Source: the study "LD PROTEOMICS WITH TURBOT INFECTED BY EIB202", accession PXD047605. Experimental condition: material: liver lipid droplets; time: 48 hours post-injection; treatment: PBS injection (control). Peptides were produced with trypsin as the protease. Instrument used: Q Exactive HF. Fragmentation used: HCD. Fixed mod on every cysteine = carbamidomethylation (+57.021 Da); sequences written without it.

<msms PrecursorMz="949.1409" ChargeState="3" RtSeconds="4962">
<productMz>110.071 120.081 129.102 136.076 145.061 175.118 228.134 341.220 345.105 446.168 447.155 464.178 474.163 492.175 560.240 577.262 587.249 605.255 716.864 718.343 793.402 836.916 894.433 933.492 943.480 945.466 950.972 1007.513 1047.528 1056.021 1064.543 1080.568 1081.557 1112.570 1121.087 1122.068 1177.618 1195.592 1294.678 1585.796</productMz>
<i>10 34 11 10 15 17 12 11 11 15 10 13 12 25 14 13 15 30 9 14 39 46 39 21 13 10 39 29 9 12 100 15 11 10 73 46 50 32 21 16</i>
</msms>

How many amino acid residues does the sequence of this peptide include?
It contains 27 residues.

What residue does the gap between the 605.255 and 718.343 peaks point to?
Gap of 113.088 observed, consistent with residue mass 113.084 for leucine or isoleucine (L/I).

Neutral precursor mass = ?
That works out to 2844.401 Da: (m/z − 1.00728) × 3.

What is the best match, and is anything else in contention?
{"DGN[Deamidated]GFLINLIDSPGHVDFSSEVTAALR": 0.95}

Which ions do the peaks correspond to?
175.12: y1; 933.49: y9; 1080.57: y10; 1195.59: y11; 1294.68: y12; 1585.80: y15; 793.40: y15^2; 836.92: y16^2; 894.43: y17^2; 950.97: y18^2; 1007.51: y19^2; 1064.54: y20^2; 1121.09: y21^2; 1177.62: y22^2; 345.11: b4; 492.18: b5; 605.26: b6; 718.34: b7; 945.47: b9; 1056.02: y20-NH3^2; 1112.57: y21-NH3^2; 474.16: b5-H2O; 587.25: b6-H2O; 145.06: a2; 464.18: a5; 577.26: a6; 228.13: int. IN; 341.22: int. LIN; 110.07: H immonium; 120.08: F immonium

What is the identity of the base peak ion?
m/z 1064.543 corresponds to y20^2, i.e. the last 20 residues (NLIDSPGHVDFSSEVTAALR), charge 2+.